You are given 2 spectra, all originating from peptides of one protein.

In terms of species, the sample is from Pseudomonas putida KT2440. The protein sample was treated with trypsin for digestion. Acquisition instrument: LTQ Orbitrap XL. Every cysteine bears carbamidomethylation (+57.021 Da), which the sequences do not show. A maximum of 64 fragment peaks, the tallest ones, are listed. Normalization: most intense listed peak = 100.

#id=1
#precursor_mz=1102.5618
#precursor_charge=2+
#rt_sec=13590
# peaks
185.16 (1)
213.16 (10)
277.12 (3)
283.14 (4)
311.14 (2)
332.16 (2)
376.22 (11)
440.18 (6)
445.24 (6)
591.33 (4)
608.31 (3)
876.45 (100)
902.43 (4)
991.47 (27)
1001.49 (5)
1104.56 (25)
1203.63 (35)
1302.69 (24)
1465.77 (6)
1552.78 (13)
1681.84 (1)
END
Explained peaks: y5 at 591.33, y8 +PGM at 876.45, y9 +D at 991.47, y10 +I at 1104.56, y11 +V at 1203.63, y12 +V at 1302.69, y13 +Y at 1465.77, y14 +S at 1552.78, y15 +E at 1681.84, b2 +VL at 213.16, b3 +Y at 376.22, b7 at 902.43, b8 +V at 1001.49, a2 at 185.16, FE internal at 277.12, YF-CO internal at 283.14, YF internal at 311.14, YFE internal at 440.18
Putative IDs:
1. VLYFESYVVIDPGMTTLEK - 0.99

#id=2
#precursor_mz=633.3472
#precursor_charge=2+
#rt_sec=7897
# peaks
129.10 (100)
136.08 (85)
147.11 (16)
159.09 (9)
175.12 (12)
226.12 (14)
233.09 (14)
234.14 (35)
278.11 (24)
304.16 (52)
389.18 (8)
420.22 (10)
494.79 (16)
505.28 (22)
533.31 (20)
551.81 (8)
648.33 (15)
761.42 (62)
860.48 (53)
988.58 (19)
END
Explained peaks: y1 +K at 147.11, y2 +S at 234.14, y3 +W at 420.22, y4 +L at 533.31, y5 +D at 648.33, y6 +I at 761.42, y7 +V at 860.48, y8 +K at 988.58, y8++ at 494.79, y9++ +N at 551.81, b2 +YN at 278.11, b4 +KV at 505.28, y1-H2O at 129.10, b3-NH3 at 389.18, immonium Y at 136.08, immonium W at 159.09
Putative IDs:
1. YNKVIDLWSK - 0.99

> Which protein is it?
DNA-directed RNA polymerase subunit beta' (rpoC, Q88QP1).

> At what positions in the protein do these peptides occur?
VLYFESYVVIDPGMTTLEK (138-156), YNKVIDLWSK (679-688).

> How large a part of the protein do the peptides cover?
The peptides cover 29 of the 1399 residues, i.e. 2%.